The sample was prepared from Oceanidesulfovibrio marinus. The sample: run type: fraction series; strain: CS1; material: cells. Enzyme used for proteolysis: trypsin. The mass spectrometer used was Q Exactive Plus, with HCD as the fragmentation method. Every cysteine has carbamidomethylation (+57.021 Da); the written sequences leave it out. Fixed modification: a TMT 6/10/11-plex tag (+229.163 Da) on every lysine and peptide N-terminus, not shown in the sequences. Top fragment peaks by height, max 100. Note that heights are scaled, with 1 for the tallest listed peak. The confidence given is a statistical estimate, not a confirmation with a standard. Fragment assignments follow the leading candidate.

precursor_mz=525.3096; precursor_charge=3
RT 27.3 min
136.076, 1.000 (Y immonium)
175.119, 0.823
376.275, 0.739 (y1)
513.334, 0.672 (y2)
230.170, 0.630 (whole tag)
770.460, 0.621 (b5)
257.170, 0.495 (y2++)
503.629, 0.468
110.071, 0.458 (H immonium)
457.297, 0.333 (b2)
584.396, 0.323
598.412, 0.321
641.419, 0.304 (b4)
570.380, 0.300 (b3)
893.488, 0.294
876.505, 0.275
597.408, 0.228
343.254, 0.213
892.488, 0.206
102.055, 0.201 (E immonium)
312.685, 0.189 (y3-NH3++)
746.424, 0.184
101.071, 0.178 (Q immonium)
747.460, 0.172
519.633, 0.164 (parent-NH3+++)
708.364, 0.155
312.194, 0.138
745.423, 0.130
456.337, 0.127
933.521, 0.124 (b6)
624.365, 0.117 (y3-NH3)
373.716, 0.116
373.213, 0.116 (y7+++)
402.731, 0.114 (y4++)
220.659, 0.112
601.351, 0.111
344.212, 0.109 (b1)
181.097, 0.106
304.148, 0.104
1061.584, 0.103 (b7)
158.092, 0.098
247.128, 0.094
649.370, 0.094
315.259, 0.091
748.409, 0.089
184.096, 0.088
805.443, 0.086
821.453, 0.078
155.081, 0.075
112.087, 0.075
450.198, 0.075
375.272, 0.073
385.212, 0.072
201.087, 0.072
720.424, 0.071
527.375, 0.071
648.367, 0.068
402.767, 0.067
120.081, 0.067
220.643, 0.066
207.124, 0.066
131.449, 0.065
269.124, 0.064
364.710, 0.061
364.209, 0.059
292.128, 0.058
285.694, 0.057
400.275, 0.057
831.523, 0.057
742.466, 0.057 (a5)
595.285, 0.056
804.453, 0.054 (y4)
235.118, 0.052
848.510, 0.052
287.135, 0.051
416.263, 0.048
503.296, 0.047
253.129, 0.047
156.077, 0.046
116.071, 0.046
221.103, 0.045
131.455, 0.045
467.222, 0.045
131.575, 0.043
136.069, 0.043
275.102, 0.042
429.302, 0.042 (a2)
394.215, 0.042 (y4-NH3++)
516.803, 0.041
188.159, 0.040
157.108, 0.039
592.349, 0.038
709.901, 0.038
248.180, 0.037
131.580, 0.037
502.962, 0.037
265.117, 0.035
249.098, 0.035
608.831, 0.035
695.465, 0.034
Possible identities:
1. NLIAEYQHK | almost certain, 99%
Formula: C66[13C]8H118N16[15N]2O19
Monoisotopic mass: 1572.9030 Da
Error: +2.5 ppm
Cleavages seen: 8 of 8
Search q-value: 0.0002
Protein's organism: Oceanidesulfovibrio marinus
Order not shown by the fragments: none